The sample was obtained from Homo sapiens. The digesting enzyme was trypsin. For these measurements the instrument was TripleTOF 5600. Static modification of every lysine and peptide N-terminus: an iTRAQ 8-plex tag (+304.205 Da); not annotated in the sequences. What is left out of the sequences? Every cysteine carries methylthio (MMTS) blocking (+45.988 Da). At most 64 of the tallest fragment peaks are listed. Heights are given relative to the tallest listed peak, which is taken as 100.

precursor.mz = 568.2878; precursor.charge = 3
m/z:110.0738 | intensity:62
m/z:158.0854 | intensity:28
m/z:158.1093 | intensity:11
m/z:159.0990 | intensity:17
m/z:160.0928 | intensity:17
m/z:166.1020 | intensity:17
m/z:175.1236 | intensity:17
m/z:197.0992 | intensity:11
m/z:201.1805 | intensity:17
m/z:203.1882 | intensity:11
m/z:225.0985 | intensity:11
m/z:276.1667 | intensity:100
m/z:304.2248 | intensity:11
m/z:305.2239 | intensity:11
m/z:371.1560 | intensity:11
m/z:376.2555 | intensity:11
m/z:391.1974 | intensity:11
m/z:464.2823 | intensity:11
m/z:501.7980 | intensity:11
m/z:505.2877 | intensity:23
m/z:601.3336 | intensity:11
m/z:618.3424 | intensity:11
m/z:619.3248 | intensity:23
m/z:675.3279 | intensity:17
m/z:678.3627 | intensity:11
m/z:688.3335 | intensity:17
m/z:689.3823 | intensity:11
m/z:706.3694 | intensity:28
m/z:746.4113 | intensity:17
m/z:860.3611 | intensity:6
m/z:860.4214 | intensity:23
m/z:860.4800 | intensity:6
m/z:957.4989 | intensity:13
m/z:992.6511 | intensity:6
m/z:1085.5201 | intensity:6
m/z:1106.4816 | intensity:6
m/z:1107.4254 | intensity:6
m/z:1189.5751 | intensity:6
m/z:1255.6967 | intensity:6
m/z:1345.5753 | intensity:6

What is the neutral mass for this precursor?
Computed: 1701.842 Da. Method: (m/z − 1.00728) × 3.

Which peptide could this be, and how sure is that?
AENSHNAGQVDTR [very strong]

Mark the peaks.
276.1667 = y2 | 391.1974 = y3 | 860.4214 = y8 | 376.2555 = b1 | 505.2877 = b2 | 619.3248 = b3 | 706.3694 = b4 | 1085.5201 = b8 | 601.3336 = b3-H2O | 225.0985 = internal SH | 110.0738 = H immonium